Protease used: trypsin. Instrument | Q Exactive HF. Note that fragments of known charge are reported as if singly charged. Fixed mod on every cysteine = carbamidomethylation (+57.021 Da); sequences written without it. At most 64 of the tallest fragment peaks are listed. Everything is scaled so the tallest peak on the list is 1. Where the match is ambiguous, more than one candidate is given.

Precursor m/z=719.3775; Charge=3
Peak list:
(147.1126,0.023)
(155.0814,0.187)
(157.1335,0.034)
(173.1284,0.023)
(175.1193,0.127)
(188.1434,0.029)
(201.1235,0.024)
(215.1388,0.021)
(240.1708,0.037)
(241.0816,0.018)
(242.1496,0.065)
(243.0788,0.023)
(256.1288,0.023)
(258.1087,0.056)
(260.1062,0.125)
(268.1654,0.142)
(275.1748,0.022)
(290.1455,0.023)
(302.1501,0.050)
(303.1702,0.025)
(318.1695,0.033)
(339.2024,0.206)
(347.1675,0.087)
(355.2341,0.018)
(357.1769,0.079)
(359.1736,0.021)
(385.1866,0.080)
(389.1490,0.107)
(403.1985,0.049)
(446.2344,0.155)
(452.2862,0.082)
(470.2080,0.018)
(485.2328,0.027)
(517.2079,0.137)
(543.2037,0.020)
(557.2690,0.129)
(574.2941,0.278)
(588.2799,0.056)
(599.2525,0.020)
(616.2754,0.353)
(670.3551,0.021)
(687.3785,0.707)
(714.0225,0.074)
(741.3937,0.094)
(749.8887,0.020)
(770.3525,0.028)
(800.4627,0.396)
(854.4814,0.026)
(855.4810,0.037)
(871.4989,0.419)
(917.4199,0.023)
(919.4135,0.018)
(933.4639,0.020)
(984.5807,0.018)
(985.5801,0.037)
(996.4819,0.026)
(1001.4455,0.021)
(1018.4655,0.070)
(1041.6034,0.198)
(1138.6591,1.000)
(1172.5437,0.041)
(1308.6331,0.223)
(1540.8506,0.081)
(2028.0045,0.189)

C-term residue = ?
It is arginine (R).

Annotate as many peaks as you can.
175.1193 (y1 +R); 290.1455 (y2 +D); 347.1675 (y3 +G); 446.2344 (y4 +V); 574.2941 (y5 +Q); 687.3785 (y6 +L); 800.4627 (y7 +I); 871.4989 (y8 +A); 984.5807 (y9 +L); 1041.6034 (y10 +G); 1138.6591 (y11 +P); 1540.8506 (y15); 260.1062 (b2 +MQ); 389.1490 (b3 +E); 517.2079 (b4 +Q); 616.2754 (b5 +V); 770.3525 (b7 +PG); 917.4199 (b8 +F); 1018.4655 (b9 +T); 1172.5437 (b11 +PG); 557.2690 (y5-NH3); 670.3551 (y6-NH3); 854.4814 (y8-NH3); 243.0788 (b2-NH3); 599.2525 (b5-NH3); 1001.4455 (b9-NH3); 588.2799 (a5); 155.0814 (int(PG)); 242.1496 (int(LQ)); 256.1288 (int(TPG)); 258.1087 (int(QE)); 268.1654 (int(PGL)); 302.1501 (int(PGF)); 339.2024 (int(PGLA)); 355.2341 (int(ILQ)); 357.1769 (int(EQV)); 403.1985 (int(PGFT)); 452.2862 (int(PGLAI)); 485.2328 (int(QEQV))

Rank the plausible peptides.
MQEQVPGFTPGLAILQVGDR (99%)